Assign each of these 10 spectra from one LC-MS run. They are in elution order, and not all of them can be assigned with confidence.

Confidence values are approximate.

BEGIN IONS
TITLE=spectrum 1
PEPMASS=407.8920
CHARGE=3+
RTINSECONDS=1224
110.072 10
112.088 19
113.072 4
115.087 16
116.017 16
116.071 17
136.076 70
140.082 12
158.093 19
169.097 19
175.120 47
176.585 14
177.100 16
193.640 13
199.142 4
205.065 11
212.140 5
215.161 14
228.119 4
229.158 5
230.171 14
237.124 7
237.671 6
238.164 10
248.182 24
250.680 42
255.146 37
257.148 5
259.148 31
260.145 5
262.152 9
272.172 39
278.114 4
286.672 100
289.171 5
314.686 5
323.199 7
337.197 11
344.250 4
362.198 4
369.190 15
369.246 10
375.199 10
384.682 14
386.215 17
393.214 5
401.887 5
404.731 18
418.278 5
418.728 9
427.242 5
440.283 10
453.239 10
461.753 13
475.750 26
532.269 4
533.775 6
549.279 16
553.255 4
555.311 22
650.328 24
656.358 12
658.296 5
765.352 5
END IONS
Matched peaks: nothing assigned
Ranked matches: unknown

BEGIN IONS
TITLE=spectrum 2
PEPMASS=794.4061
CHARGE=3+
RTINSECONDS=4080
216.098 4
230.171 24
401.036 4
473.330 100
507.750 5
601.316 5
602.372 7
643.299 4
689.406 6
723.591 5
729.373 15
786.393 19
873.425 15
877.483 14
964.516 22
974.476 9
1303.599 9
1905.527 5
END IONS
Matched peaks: y2 +PK[+229.1629] 473.330, y3 +E 602.372, y4 +S 689.406, y6 +ST 877.483, y7 +S 964.516, b4 601.316, b5 +Q 729.373, b6 +G 786.393, b7 +S 873.425, b8 +T 974.476, b12 1303.599, int(TN) 216.098, tag ion 230.171
Ranked matches:
1. [+229.1629]-GQGEQGSTGGTNISSTSEPK[+229.1629] selected as M+1 (fairly high, 95%)

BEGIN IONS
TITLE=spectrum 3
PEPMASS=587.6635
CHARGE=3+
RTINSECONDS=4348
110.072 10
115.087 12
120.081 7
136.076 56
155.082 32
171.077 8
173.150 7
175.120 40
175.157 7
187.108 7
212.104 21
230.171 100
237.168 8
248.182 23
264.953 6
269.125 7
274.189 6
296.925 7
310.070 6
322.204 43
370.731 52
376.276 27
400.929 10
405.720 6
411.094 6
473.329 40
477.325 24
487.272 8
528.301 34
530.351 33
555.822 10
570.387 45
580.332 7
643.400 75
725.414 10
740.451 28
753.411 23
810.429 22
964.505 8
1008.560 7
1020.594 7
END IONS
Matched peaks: y1 +K[+229.1629] 376.276, y2 +P 473.329, y2++ 237.168, y3 +G 530.351, y4 +P[+15.9949] 643.400, y4++ 322.204, y5 +P 740.451, y5++ 370.731, y9 1008.560, b4 528.301, b6 +PQ 753.411, b7 +G 810.429, b9 +PG 964.505, a6 725.414, int(GP) 155.082, int(P[+15.9949]G) 171.077, int(GPG) 212.104, int(GPGG) 269.125, tag ion 230.171
Ranked matches:
1. [+229.1629]-GPSGPQGPGGPP[+15.9949]GPK[+229.1629] (fairly high, 90%)

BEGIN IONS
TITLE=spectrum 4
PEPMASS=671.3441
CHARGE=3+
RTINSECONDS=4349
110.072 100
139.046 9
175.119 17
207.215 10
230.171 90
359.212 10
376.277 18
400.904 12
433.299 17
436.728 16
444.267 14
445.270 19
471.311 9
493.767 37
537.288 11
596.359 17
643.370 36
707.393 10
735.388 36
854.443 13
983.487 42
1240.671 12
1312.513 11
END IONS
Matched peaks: y1 +K[+229.1629] 376.277, y2 +G 433.299, y3 +Y 596.359, y5 +EE 854.443, y6 +E 983.487, b3 +[+229.1629]-GYS 537.288, b5 +PT 735.388, b6++ +H 436.728, y4-H2O 707.393, imm(H) 110.072, tag ion 230.171
Ranked matches:
1. [+229.1629]-GYSPTHREEEYGK[+229.1629] selected as M+1 (fairly high, 90%)

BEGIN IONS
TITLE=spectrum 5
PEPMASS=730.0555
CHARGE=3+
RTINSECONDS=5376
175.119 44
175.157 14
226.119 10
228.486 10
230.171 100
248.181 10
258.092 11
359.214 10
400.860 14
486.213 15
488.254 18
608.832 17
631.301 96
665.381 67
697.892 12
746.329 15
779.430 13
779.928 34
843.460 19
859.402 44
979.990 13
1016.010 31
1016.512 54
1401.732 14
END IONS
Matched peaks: y1 +R 175.119, y6 631.301, y7 +D 746.329, b1 +[+229.1629]-E 359.214, b2 +E 488.254, b6 859.402, b7++ +K[+229.1629] 608.832, b8++ +I 665.381, b10++ +ID 779.430, b12++ +GA 843.460, y4-NH3 486.213, int(GAP) 226.119, int(PC[+57.0215]) 258.092, tag ion 230.171
Ranked matches:
1. [+229.1629]-EEAQGDK[+229.1629]IIDGAPC[+57.0215]AR (high, 99%)

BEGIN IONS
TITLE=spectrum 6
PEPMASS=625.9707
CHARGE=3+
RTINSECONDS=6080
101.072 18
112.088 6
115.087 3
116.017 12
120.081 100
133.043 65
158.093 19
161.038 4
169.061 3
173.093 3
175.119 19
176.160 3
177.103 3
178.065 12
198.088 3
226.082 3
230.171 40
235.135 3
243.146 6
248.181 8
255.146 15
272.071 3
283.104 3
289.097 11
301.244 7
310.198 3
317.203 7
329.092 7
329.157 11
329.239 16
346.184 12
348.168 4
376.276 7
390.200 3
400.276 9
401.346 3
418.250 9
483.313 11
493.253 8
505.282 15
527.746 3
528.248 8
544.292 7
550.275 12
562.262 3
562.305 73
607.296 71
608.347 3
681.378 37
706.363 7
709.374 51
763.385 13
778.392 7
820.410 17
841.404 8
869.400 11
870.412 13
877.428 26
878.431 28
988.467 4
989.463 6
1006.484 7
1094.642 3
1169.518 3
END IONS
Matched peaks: y1 +R 175.119, y4 +GGG 346.184, y5 +F 493.253, y6 +G 550.275, y7 +G 607.296, y8 +V 706.363, y9 +G 763.385, y10 +G 820.410, y11 +G 877.428, b1 +[+229.1629]-S 317.203, b2 +T 418.250, b3 +S 505.282, b4 +G 562.305, b5 +F 709.374, b6 +C[+57.0215] 869.400, y1-NH3 158.093, y4-NH3 329.157, y12-NH3 988.467, b4-H2O 544.292, a5 681.378, a6 841.404, int(C[+57.0215]Q) 289.097, imm(Q) 101.072, imm(R-NH3) 112.088, imm(F) 120.081, imm(C(cam)) 133.043, tag ion 230.171, y11 13C 878.431, y12-NH3 13C 989.463
Ranked matches:
1. [+229.1629]-STSGFC[+57.0215]QGGGVGGFGGGR selected as M+2 (high, 98%)

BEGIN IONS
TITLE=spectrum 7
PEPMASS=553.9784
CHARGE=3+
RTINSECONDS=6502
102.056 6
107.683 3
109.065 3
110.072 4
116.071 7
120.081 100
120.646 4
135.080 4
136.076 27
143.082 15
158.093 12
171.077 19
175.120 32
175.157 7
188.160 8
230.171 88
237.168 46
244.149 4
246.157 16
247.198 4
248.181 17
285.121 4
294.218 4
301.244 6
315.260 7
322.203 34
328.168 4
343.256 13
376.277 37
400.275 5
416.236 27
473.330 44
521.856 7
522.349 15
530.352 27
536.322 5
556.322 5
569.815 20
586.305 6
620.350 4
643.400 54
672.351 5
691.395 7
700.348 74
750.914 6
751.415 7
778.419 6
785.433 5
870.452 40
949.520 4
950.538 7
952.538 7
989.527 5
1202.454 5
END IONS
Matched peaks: y1 +K[+229.1629] 376.277, y2 +P 473.330, y2++ 237.168, y3 +G 530.352, y4 +P[+15.9949] 643.400, y4++ 322.203, b2 +[+229.1629]-GE 416.236, b4 +P[+15.9949]G 586.305, b5 +N 700.348, b7 +IG 870.452, a5 672.351, int(P[+15.9949]G-CO) 143.082, int(P[+15.9949]G) 171.077, int(P[+15.9949]GN) 285.121, imm(E) 102.056, imm(F) 120.081, tag ion 230.171
Ranked matches:
1. [+229.1629]-GEP[+15.9949]GNIGFP[+15.9949]GPK[+229.1629] (medium, 75%)

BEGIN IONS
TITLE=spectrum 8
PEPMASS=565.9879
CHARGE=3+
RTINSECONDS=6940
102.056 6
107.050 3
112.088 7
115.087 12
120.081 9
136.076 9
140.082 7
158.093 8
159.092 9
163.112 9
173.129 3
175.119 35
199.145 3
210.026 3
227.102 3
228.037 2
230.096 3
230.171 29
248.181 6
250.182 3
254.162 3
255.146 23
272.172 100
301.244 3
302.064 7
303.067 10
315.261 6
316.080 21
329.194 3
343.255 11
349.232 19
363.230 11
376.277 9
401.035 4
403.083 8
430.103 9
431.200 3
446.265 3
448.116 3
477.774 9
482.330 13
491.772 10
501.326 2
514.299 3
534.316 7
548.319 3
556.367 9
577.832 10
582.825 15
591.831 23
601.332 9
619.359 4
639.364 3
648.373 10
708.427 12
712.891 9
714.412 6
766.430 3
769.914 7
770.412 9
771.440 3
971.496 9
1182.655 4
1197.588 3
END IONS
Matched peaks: y1 +R 175.119, y2 +P 272.172, y4 +LE 514.299, y5 +S 601.332, y6 +I 714.412, y8 +PC[+57.0215] 971.496, y10 +PE 1197.588, b1 +[+229.1629]-L 343.255, b2++ +R 250.182, b4++ +PE 363.230, b6++ +PC[+57.0215] 491.772, b7++ +I 548.319, b8 +S 1182.655, b8++ 591.831, b9++ +L 648.373, b10++ +E 712.891, y1-NH3 158.093, y2-H2O 254.162, y2-NH3 255.146, b2-NH3 482.330, b4-NH3 708.427, b8-H2O++ 582.825, b9-H2O++ 639.364, a1 315.261, int(PE) 227.102, imm(E) 102.056, imm(R-NH3) 112.088, tag ion 230.171
Ranked matches:
1. [+229.1629]-LRPEPC[+57.0215]ISLEPR (high, 99%)

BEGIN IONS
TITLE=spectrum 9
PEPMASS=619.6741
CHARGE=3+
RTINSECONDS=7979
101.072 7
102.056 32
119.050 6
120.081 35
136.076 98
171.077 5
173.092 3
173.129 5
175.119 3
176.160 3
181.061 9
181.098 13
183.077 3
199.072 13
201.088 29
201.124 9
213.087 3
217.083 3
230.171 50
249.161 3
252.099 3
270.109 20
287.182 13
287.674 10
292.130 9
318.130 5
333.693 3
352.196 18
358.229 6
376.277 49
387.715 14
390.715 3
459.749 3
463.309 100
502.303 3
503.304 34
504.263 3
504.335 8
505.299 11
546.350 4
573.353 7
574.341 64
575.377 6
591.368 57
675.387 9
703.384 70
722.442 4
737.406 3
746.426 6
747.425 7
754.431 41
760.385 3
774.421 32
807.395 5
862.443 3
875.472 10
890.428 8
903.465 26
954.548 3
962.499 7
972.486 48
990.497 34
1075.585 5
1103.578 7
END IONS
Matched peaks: y1 +K[+229.1629] 376.277, y2 +Q 504.335, y3 +A 575.377, y4 +F 722.442, b1 +[+229.1629]-Q 358.229, b2 +F 505.299, b4 +IE 747.425, imm(Q) 101.072, imm(E) 102.056, imm(F) 120.081, tag ion 230.171
Ranked matches:
1. [+229.1629]-QFIENGSEFAQK[+229.1629] selected as M+1 (fairly high, 85%)

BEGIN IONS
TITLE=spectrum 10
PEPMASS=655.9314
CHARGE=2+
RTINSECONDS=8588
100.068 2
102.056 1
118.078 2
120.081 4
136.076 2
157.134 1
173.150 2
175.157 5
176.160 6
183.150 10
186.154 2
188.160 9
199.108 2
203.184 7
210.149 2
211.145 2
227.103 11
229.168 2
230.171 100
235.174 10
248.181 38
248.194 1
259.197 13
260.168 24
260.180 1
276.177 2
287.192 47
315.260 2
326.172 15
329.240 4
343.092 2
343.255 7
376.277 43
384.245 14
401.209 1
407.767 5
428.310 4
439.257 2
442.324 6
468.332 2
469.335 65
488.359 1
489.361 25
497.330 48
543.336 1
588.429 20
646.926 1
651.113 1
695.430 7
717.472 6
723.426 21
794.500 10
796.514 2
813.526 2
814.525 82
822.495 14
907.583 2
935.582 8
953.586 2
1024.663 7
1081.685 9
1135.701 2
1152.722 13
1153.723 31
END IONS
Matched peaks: y1 +K[+229.1629] 376.277, y2 +L 489.361, y3 +V 588.429, y4 +E 717.472, y5 +P 814.525, y5++ 407.767, y7 +PI 1024.663, b1 +[+229.1629]-G 287.192, b2 +P 384.245, b3 +I 497.330, b5 +PE 723.426, b6 +V 822.495, b7 +L 935.582, y5-H2O 796.514, a1 259.197, a3 469.335, a5 695.430, a6 794.500, a7 907.583, precursor-H2O++ 646.926, int(PI-CO) 183.150, int(PE-CO) 199.108, int(PI) 211.145, int(PE) 227.103, int(PEV) 326.172, int(IPEV) 439.257, imm(E) 102.056, tag ion 230.171
Ranked matches:
1. [+229.1629]-GPIPEVLK[+229.1629] (high, 99%)

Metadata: Cleavage enzyme: trypsin. The measurements were made on Q Exactive HF.